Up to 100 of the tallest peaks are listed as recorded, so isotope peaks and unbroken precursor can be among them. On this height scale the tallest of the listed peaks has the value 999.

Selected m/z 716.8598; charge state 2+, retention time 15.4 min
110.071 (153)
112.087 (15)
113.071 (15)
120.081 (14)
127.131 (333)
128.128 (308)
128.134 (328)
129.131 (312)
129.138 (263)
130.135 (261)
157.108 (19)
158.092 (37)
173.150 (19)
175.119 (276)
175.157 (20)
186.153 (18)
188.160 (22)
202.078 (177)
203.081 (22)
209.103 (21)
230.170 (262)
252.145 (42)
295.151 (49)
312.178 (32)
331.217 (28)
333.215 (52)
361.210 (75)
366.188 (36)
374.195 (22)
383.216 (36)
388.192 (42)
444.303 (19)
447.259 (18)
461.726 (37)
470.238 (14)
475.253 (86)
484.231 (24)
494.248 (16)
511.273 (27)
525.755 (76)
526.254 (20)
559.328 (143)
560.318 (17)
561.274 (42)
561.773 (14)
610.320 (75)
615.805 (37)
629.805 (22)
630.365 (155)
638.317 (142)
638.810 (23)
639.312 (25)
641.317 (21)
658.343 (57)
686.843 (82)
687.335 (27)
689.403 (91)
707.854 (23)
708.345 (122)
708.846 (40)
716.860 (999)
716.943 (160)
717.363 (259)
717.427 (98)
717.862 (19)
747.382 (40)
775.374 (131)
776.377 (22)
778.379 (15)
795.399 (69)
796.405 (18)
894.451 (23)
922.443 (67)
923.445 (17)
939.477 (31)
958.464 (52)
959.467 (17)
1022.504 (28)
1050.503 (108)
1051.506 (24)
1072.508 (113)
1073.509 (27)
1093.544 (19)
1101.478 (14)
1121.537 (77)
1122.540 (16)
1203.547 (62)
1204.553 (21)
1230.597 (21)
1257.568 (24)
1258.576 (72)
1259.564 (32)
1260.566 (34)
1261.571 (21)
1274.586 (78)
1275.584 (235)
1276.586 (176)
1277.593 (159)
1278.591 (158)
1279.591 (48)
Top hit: (+229.16)-MNYHFQAHR
Match probability: 99%
Calculated mass: 1431.7033 Da
Error: +1.2 ppm
Residues the ladder does not order: none
Interpreted peaks:
immonium H: 110.071
immonium R-17: 112.087
immonium F: 120.081
reporter ion: 127.131
reporter ion: 128.128
reporter ion: 128.134
reporter ion: 129.131
reporter ion: 129.138
reporter ion: 130.135
y(1)-18: 157.108
y(1)-17: 158.092
y(1): 175.119
int AH: 209.103
intact tag: 230.170
y(2)-17: 295.151
y(2): 312.178
a(1): 333.215
b(1): 361.210
y(3)-17: 366.188
y(3): 383.216
b(4)^2+: 388.192
a(2): 447.259
b(5)^2+: 461.726
b(2): 475.253
int HFQA: 484.231
y(4)-17: 494.248
y(4): 511.273
b(6)^2+: 525.755
b(6)^2+ M+1: 526.254
b(7)^2+: 561.274
b(7)^2+ M+1: 561.773
a(3): 610.320
b(8)^2+: 629.805
b(3): 638.317
y(5)-17: 641.317
y(5): 658.343
precursor-18^2+: 707.854
precursor-17^2+: 708.345
precursor-17^2+ M+1: 708.846
precursor^2+: 716.860
precursor^2+ M+1: 717.363
precursor^2+ M+2: 717.862
a(4): 747.382
b(4): 775.374
b(4) M+1: 776.377
y(6)-17: 778.379
y(6): 795.399
y(6) M+1: 796.405
a(5): 894.451
b(5): 922.443
b(5) M+1: 923.445
y(7): 958.464
y(7) M+1: 959.467
a(6): 1022.504
b(6): 1050.503
b(6) M+1: 1051.506
y(8): 1072.508
y(8) M+1: 1073.509
a(7): 1093.544
b(7): 1121.537
b(7) M+1: 1122.540

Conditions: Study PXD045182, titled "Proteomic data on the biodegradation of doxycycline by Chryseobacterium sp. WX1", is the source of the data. The sample analysed here came from Chryseobacterium sp. P567. Conditions of this sample: strain: WX1; material: cells; time: 24 h; medium: doxycycline degradation medium. Proteins were digested with trypsin. MS instrument: Orbitrap Exploris 480 | fragmentation: HCD.